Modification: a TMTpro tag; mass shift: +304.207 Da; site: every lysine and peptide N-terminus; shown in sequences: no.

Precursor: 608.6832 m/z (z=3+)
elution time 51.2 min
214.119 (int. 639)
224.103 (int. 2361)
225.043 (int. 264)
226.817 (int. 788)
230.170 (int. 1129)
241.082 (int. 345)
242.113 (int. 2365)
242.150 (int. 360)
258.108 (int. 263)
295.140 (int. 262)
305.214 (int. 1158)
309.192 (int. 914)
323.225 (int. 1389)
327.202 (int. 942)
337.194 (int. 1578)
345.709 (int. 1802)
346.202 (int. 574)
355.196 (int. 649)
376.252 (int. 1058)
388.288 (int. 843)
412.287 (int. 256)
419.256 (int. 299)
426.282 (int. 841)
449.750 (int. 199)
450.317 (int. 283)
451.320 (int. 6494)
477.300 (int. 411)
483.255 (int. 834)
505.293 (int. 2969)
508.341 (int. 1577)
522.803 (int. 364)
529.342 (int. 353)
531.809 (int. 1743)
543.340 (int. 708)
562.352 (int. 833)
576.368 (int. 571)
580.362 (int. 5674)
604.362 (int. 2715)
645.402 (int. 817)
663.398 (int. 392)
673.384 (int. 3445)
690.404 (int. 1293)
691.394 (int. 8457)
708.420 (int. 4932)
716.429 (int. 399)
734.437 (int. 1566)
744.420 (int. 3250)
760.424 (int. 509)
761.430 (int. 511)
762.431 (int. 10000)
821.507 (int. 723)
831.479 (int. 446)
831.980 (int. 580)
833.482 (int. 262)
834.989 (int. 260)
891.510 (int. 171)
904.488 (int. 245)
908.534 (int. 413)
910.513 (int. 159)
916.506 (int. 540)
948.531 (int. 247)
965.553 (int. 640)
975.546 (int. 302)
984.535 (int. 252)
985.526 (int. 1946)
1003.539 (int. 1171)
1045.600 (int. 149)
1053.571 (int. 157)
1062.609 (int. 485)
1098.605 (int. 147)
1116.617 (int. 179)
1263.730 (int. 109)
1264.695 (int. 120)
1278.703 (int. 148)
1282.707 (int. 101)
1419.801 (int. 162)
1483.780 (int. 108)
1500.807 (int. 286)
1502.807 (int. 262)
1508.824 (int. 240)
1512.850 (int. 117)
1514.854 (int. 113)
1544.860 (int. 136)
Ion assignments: PGS-18 internal = 224.103, PGS internal = 242.113, IQ internal = 242.150, QE internal = 258.108, tag ion = 305.214, y3-18^2 = 345.709, y3-17^2 = 346.202, VSAP internal = 355.196, b1 = 376.252, y1 = 451.320, a2 = 477.300, PGSIQ internal = 483.255, b2 = 505.293, y7-18^2 = 522.803, y7^2 = 531.809, y2-18 = 562.352, a3 = 576.368, y2 = 580.362, b3 = 604.362, a4 = 663.398, b4-18 = 673.384, y3-18 = 690.404, b4 = 691.394, y3 = 708.420, a5 = 734.437, b5-18 = 744.420, b5 = 762.431, y4 = 821.507, y5-17 = 891.510, y5 = 908.534, b7 = 916.506, y6-17 = 948.531, y6 = 965.553, a8 = 975.546, b8-18 = 985.526, b8 = 1003.539, y7 = 1062.609, b9-18 = 1098.605, b9 = 1116.617
Best candidate: AEVSAPGSIQEK
ID confidence: 99%
Mods: only the fixed ones | Elemental formula: C67[13C]14H136N16[15N]4O26 | Calculated mass: 1823.0286 Da | Precursor mass error: -0.4 ppm | Intensity explained: 78% | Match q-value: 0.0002 | Protein: Bdellovibrio beta-sandwich domain-containing protein (Bd1369, Q6MN91) | Residues: 190-201 | Observed mass: 1823.028 Da | Order not shown by the fragments: none

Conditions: Derived from Bdellovibrio bacteriovorus HD100. Experimental condition: strain: HD100 and K-12 MG1655; material: cell pellet; genotype: wild type; medium: Ca/HEPES buffer. The protease here was trypsin. Mass spectrometer: Orbitrap Fusion Lumos.